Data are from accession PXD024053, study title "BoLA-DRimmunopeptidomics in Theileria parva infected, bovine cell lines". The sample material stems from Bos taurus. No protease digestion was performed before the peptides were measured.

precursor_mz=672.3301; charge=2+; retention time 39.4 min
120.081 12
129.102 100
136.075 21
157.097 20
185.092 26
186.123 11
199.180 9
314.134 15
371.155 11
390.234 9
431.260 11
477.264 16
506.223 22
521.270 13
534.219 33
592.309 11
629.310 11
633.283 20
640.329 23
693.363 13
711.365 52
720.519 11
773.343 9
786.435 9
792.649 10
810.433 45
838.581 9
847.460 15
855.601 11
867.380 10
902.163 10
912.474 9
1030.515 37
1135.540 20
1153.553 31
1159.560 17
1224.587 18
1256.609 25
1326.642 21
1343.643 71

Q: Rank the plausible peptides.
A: SPEGYVAYSKAAT [99%]

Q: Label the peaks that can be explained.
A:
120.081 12 n/a
129.102 100 n/a
136.075 21 immonium Y
157.097 20 a(2)
185.092 26 b(2)
186.123 11 n/a
199.180 9 n/a
314.134 15 b(3)
371.155 11 b(4)
390.234 9 y(4)
431.260 11 n/a
477.264 16 y(5)
506.223 22 a(5)
521.270 13 n/a
534.219 33 b(5)
592.309 11 n/a
629.310 11 n/a
633.283 20 b(6)
640.329 23 y(6)
693.363 13 n/a
711.365 52 y(7)
720.519 11 n/a
773.343 9 n/a
786.435 9 n/a
792.649 10 n/a
810.433 45 y(8)
838.581 9 n/a
847.460 15 n/a
855.601 11 n/a
867.380 10 b(8)
902.163 10 n/a
912.474 9 n/a
1030.515 37 y(10)
1135.540 20 b(11)-H2O
1153.553 31 b(11)
1159.560 17 y(11)
1224.587 18 b(12)
1256.609 25 y(12)
1326.642 21 n/a
1343.643 71 precursor

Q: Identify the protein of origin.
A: Transferrin receptor protein 1 (TFRC, A0AAA9U1C1), residues 261 to 273.

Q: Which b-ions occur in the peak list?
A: b2, b3, b4, b5, b6, b8, b11 and b12.

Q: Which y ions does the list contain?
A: y4, y5, y6, y7, y8, y10, y11 and y12.

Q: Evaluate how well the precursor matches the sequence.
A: The deviation from the calculated m/z of 672.3275 is +3.8 ppm.